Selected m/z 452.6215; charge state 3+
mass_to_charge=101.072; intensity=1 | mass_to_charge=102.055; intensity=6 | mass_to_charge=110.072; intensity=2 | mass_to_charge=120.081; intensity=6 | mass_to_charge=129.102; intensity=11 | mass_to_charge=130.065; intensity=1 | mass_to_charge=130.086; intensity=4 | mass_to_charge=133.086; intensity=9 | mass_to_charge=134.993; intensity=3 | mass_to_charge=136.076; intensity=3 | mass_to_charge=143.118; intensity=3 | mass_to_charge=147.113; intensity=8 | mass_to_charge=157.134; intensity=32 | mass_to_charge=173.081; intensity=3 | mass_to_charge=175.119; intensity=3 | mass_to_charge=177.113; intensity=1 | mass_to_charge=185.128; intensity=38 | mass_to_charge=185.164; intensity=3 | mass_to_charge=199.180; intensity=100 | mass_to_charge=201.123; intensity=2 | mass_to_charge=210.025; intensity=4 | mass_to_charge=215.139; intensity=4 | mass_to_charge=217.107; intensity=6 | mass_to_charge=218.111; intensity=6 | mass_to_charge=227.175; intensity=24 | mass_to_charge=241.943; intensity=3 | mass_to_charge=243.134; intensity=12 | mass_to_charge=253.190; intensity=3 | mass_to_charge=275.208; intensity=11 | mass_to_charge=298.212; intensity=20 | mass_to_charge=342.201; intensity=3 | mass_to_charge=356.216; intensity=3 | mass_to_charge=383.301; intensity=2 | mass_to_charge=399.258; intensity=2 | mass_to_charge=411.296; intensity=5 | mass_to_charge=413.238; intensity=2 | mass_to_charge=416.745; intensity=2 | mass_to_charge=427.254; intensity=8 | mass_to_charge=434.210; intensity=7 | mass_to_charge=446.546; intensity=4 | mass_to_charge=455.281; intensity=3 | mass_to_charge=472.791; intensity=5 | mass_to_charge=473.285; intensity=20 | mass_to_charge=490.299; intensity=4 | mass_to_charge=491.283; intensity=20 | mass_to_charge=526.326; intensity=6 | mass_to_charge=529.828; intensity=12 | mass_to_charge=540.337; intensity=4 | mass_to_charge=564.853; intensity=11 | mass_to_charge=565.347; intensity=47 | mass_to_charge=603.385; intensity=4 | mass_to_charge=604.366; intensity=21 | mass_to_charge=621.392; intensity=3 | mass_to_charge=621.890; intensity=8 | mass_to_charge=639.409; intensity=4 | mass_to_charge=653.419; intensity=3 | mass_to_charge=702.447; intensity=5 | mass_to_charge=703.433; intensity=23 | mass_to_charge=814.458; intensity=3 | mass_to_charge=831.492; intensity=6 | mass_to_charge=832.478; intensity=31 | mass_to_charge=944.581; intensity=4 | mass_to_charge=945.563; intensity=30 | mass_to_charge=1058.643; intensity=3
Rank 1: LIALLEVLSQ(deam)KK
Conf.: 99%
Mods: deamidation on Q10; Elemental formula: C63H114N14O18; Calculated monoisotopic mass: 1354.8436 Da; Precursor error: -0.7 ppm; Species: Homo sapiens; Neutral mass: 1354.843 Da
Identified fragments:
- a2, 199.180
- y10 2+, 565.347
- int IA, 185.128
- int IA-CO, 157.134
- y7, 832.478
- y8, 945.563
- b2, 227.175
- y6, 703.433
- y5, 604.366
- b3, 298.212
- y4, 491.283
- y8 2+, 473.285
- int LE, 243.134
- y9 2+, 529.828
- y1-H2O, 129.102
- y2, 275.208
- y11 2+, 621.890
- y1, 147.113
- int ALLE, 427.254
- imm E, 102.055
- b4, 411.296
- y1-NH3, 130.086
- int LE-CO, 215.139
- y7-H2O, 814.458
- y9, 1058.643
- int LEV, 342.201
- b6, 653.419
- int LLE, 356.216
- y7 2+, 416.745
- a4, 383.301
- int LS, 201.123

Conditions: Source organism: Homo sapiens. Sample details: material: glioblastoma cell line cells. Tandem mass spectra were obtained by HCD.